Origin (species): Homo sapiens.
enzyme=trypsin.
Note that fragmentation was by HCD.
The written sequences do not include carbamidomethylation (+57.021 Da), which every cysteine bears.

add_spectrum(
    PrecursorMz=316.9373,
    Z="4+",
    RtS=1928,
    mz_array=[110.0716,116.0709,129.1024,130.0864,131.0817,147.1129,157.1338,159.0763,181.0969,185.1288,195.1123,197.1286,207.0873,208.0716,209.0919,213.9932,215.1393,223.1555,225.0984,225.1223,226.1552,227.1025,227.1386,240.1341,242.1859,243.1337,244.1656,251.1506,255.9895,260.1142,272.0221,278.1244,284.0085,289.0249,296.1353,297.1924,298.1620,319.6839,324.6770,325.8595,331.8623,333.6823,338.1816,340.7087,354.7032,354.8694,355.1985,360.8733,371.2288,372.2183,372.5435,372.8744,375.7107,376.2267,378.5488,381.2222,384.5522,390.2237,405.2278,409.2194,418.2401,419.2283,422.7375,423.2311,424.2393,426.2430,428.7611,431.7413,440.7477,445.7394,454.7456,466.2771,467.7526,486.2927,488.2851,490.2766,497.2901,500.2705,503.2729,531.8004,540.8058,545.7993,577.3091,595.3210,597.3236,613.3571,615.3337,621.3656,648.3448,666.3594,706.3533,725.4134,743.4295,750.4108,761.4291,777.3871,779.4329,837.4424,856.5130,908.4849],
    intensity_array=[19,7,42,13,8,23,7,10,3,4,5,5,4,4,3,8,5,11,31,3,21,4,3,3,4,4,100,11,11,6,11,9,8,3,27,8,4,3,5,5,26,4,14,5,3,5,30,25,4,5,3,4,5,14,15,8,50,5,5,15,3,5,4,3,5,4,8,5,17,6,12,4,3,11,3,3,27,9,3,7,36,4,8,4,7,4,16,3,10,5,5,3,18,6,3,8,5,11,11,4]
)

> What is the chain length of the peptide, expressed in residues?
Peptide length = 11 residues.

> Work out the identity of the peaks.
y1 +K 147.1129; y2 +P 244.1656; y4 +LE 486.2927; y5 +E 615.3337; y6 +K 743.4295; y6^2 372.2183; y7 +I 856.5130; y7^2 428.7611; y8^2 +H 497.2901; y8^3 331.8623; y9^2 +S 540.8058; y9^3 360.8733; y10^3 +A 384.5522; b2 +LA 185.1288; b4 +SH 409.2194; b7^2 +IKE 390.2237; y1-H2O 129.1024; y1-NH3 130.0864; y2-H2O 226.1552; y2-NH3 227.1386; y3-H2O 355.1985; y5-H2O 597.3236; y6-H2O 725.4134; y8-H2O^2 488.2851; y9-H2O^2 531.8004; b7-H2O 761.4291; b7-H2O^2 381.2222; a2 157.1338; internal AS-CO 131.0817; internal AS 159.0763; internal SH-H2O 207.0873; internal EP-H2O 209.0919; internal EL-CO 215.1393; internal HI-CO 223.1555; internal SH 225.0984; internal EL-H2O 225.1223; internal EP 227.1025; internal IK 242.1859; internal EL 243.1337; internal HI 251.1506; internal ASH-H2O 278.1244; internal ASH 296.1353; internal SHI 338.1816; internal IKE 371.2288; internal SHIK 466.2771; internal KELE 500.2705; imm. H 110.0716

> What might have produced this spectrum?
LASHIKELEPK 99%

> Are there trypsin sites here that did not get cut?
1, namely after K6.